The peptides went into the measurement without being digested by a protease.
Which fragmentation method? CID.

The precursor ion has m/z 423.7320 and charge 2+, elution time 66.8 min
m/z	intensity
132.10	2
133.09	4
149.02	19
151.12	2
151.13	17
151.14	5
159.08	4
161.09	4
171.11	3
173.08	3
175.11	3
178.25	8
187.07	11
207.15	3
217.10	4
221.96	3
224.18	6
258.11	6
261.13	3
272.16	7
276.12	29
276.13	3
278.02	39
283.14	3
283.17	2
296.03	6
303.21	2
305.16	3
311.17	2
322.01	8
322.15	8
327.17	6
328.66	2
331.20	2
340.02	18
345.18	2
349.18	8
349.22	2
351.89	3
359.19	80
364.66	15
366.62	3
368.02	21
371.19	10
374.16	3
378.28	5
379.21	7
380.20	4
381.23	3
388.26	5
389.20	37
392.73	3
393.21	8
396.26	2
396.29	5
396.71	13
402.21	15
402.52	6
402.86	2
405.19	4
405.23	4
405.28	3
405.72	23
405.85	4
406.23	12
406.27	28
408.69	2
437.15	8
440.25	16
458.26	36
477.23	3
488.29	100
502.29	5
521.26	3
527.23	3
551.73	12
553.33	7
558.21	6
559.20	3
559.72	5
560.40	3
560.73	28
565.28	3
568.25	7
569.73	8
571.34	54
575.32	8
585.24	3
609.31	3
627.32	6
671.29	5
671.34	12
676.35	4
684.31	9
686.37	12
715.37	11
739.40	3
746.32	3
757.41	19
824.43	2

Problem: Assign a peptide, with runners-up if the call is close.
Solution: GLSSILDAA
How sure: 95%
Close rivals: -

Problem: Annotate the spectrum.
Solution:
161.09 → y(2)
171.11 → b(2)
258.11 → y(3)-H2O
276.12 → y(3)
327.17 → b(4)-H2O
345.18 → b(4)
371.19 → y(4)-H2O
389.20 → y(4)
440.25 → b(5)-H2O
458.26 → b(5)
502.29 → y(5)
553.33 → b(6)-H2O
571.34 → b(6)
676.35 → y(7)
686.37 → b(7)
739.40 → b(8)-H2O
757.41 → b(8)

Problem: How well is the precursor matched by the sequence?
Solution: Taking 423.7320 as the calculated m/z, the error equals 0.0 ppm.

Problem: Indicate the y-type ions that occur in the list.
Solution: y2, y3, y4, y5 and y7.